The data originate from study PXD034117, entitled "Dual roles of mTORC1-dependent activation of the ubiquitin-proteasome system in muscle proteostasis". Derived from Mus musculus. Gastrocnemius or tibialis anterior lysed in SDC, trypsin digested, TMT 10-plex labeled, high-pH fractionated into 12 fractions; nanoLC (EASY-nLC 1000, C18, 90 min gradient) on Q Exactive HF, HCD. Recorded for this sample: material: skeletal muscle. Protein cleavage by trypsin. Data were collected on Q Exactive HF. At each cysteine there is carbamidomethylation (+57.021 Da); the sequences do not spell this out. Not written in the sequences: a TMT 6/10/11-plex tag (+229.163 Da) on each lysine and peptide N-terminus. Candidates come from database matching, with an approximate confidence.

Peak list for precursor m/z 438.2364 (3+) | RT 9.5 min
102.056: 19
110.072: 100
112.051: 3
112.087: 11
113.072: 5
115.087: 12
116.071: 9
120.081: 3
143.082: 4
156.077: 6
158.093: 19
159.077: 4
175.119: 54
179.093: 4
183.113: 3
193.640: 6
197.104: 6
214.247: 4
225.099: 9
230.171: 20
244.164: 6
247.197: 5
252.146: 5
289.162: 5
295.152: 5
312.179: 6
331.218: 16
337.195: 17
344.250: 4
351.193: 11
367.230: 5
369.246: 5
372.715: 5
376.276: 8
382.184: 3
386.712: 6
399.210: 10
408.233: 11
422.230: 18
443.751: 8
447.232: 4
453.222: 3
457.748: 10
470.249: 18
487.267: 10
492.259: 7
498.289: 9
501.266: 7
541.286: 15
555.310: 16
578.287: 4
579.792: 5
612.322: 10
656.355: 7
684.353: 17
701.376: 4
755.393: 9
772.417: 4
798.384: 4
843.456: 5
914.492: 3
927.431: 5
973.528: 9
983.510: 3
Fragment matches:
y1	175.119
y2	312.179
y3	399.210
y4	470.249
y5	541.286
y6	612.322
y8	798.384
y9	927.431
b1++	193.640
b4	701.376
b4++	351.193
b5	772.417
b5++	386.712
b6	843.456
b6++	422.230
b7	914.492
b7++	457.748
b8++	501.266
y1-NH3	158.093
y2-NH3	295.152
y3-NH3	382.184
y4-NH3	453.222
b2-NH3	498.289
b3-NH3	555.310
b4-NH3	684.353
b5-NH3	755.393
b8-H2O	983.510
b8-H2O++	492.259
int AA-CO	115.087
int AA	143.082
int AS	159.077
int SH-CO	197.104
int SH	225.099
imm(E)	102.056
imm(H)	110.072
imm(R-NH3)	112.087
intact tag	230.171
Leading candidate: REGEAAASHR - very high, 99%
Modifications: only the fixed ones
Monoisotopic mass: 1311.6847 Da
Error: +2.1 ppm
Explained intensity: 73%
Bonds covered: 8 of 9
Protein: Endoplasmic reticulum metallopeptidase 1 (Ermp1, Q3UVK0)
Protein positions: 20-29
Species: Mus musculus
Observed mass: 1311.687 Da
Residues the ladder does not order: G3-E4